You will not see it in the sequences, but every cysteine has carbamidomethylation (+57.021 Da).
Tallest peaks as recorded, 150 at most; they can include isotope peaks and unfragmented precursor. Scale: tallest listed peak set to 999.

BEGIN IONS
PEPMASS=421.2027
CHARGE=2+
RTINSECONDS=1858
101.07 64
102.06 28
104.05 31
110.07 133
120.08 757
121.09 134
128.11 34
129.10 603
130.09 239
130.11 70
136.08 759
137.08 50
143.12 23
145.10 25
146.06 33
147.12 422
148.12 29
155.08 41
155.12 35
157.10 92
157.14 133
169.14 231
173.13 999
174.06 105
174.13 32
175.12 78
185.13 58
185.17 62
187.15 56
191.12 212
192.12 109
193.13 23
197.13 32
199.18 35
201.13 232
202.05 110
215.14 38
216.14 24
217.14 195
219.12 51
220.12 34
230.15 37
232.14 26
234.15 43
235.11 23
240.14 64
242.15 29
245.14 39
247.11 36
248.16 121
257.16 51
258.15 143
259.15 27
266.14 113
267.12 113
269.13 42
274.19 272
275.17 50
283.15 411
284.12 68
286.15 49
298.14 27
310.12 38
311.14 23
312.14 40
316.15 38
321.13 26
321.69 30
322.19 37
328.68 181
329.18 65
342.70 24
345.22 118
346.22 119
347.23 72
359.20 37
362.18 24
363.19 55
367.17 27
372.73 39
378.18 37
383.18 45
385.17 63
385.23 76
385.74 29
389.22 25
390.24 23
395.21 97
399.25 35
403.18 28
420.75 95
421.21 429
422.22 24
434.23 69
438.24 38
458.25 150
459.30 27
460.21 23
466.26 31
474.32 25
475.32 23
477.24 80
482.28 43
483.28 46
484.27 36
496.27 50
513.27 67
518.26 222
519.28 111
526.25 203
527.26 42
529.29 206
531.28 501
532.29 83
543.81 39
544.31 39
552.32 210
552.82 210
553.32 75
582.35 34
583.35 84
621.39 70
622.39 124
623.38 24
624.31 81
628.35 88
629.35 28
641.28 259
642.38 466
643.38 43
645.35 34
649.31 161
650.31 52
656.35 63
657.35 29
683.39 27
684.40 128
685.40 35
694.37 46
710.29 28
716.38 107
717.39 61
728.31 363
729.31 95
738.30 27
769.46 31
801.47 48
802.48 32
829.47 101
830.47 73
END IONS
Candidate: LSDMYGR
Reliability: highly likely
Mods: none
Molecular formula: C35H56N10O12S
Mass error: +12.9 ppm
Intensity explained: 22%
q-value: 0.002
Observed mass: 840.391 Da
Order not fixed by the main ion series: none
Interpreted peaks:
mz,ion
104.05,immonium M
136.08,immonium Y
137.08,immonium Y M+1
173.13,a2
174.13,a2 M+1
175.12,y1
201.13,b2
232.14,y2
298.14,b3-18
312.14,y5-18^2
316.15,b3
378.18,y3-17
395.21,y3
526.25,y4
527.26,y4 M+1
641.28,y5
728.31,y6
729.31,y6 M+1

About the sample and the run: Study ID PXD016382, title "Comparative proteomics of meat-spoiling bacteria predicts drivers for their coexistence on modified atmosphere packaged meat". The sample: material: bacterial cells; medium: meat simulation medium; time: exponential growth phase. The digestion used trypsin. For these measurements the instrument was Q Exactive HF-X and fragmentation was done by HCD.